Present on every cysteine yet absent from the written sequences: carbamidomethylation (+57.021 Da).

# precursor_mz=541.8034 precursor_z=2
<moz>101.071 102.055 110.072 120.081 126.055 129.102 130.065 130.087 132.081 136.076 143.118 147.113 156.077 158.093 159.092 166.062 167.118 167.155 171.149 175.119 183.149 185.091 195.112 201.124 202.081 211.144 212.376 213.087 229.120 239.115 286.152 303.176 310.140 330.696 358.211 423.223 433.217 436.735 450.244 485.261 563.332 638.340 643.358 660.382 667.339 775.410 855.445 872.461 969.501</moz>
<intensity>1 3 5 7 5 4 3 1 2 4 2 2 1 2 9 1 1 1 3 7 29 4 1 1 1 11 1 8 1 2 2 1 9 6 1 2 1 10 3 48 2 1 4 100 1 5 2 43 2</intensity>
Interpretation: LPPDPLFQR 99%
Mods: none | Precursor error: +0.2 ppm | Share of listed intensity explained: 85% | Cleavages seen: 8 of 8 | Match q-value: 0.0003
Peaks accounted for: Q immonium = 101.071, F immonium = 120.081, y1-NH3 = 158.093, internal PP-CO = 167.118, y1 = 175.119, a2 = 183.149, internal PD-CO = 185.091, internal PP = 195.112, b2 = 211.144, internal PD = 213.087, y2-NH3 = 286.152, y2 = 303.176, internal PPD = 310.140, y5++ = 330.696, internal PLF = 358.211, b4 = 423.223, y3-NH3 = 433.217, y7++ = 436.735, y3 = 450.244, y8++ = 485.261, y4 = 563.332, y5-NH3 = 643.358, y5 = 660.382, y6 = 775.410, y7-NH3 = 855.445, y7 = 872.461, y8 = 969.501

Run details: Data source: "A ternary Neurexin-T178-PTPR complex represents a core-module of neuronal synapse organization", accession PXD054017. Organisms in this study: Mus musculus and Rattus norvegicus. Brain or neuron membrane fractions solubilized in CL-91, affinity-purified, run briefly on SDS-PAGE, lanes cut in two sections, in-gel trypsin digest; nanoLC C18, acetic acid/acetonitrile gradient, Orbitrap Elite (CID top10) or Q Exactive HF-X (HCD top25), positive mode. enzyme=trypsin.